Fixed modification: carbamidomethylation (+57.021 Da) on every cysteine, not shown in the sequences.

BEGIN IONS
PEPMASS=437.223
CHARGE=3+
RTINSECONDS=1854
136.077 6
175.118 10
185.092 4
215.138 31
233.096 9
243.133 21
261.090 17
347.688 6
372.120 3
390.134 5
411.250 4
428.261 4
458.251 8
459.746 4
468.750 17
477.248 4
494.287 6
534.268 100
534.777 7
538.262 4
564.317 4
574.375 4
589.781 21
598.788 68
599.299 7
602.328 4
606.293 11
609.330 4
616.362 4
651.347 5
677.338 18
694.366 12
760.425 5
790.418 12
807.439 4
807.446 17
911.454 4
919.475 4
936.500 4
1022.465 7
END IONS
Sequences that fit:
#1 LEMEIAEYRR, probability 99%
Formula: C56H92N16O18S
Calculated monoisotopic mass: 1308.6496 Da
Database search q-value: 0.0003
Order not shown by the fragments: A6-E7, Y8-R9
Identified fragments: 534.268 (y8^2) | 598.788 (y9^2) | 215.138 (a2) | 243.133 (b2) | 589.781 (y9-H2O^2) | 677.338 (y5-NH3) | 261.090 (internal EM) | 807.446 (y6) | 468.750 (y7^2) | 694.366 (y5) | 790.418 (y6-NH3) | 606.293 (y4-NH3) | 175.118 (y1) | 233.096 (internal EM-CO) | 347.688 (y5^2) | 136.077 (imm. Y) | 494.287 (y3) | 390.134 (internal EME) | 919.475 (y7-NH3) | 459.746 (y7-H2O^2) | 477.248 (y3-NH3) | 936.500 (y7) | 372.120 (internal EME-H2O)

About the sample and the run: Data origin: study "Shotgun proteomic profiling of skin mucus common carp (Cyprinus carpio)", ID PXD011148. Source species: Cyprinus carpio. Experimental condition: material: skin mucus; treatment: Ichthyophthirius multifiliis exposure by cohabitation; time: 9 days post-exposure; group: exposed 9 days. Proteolytic enzyme: trypsin. Run on TripleTOF 5600.